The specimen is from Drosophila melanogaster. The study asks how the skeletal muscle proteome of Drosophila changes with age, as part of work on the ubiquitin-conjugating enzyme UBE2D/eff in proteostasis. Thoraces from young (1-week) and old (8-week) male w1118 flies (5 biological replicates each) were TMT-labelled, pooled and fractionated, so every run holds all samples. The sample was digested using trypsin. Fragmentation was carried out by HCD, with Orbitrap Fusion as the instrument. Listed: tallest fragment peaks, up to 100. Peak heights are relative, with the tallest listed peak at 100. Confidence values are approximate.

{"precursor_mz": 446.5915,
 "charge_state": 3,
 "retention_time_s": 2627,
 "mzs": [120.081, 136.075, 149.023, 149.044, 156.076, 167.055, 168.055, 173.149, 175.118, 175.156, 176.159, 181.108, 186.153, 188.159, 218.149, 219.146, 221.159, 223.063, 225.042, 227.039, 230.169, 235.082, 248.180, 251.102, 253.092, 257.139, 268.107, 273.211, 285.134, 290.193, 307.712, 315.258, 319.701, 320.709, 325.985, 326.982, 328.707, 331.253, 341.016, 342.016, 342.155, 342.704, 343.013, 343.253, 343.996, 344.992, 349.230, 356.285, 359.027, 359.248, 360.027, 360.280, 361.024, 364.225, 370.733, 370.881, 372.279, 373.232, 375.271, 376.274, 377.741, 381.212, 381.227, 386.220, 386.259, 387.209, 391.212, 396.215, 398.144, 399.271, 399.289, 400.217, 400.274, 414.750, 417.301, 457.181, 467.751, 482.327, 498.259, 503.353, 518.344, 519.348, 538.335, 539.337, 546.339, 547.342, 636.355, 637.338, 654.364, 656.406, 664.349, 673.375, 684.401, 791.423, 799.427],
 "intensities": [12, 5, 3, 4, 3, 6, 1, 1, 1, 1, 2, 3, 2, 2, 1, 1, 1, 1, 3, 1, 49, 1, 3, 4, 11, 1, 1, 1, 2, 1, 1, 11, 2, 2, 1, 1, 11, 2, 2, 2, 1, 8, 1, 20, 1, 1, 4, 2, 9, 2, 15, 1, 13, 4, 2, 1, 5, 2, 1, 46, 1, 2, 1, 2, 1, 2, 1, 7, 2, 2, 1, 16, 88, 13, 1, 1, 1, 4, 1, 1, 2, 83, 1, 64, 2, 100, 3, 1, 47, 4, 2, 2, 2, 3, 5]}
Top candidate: [TMT6plex]-LGFHDYK[TMT6plex]
Chance of being right: 0.99
Could also be: none
Molecular formula: C58[13C]8H98N12[15N]2O15; Calculated mass: 1336.7545 Da; Precursor error: -1.4 ppm; Intensity explained: 78%; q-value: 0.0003; Taxon: Drosophila melanogaster; Order not fixed by the main ion series: none
Assigned peaks: 547.342 (b3), 400.274 (b2), 519.348 (a3), 539.337 (y2), 230.169 (whole tag), 654.364 (y3), 376.274 (y1), 343.253 (b1), 400.217 (b5(2+)), 120.081 (imm(F)), 253.092 (internal-HD), 315.258 (a1), 342.704 (b4(2+)), 396.215 (y4(2+)), 799.427 (b5), 372.279 (a2), 136.075 (imm(Y)), 656.406 (a4), 636.355 (y3-H2O), 791.423 (y4), 684.401 (b4), 285.134 (internal-FH), 359.248 (y1-NH3), 387.209 (y4-H2O(2+)), 257.139 (internal-FH-CO), 342.155 (internal-GFH), 457.181 (internal-GFHD), 391.212 (b5-H2O(2+)), 637.338 (y3-NH3), 498.259 (y6(2+))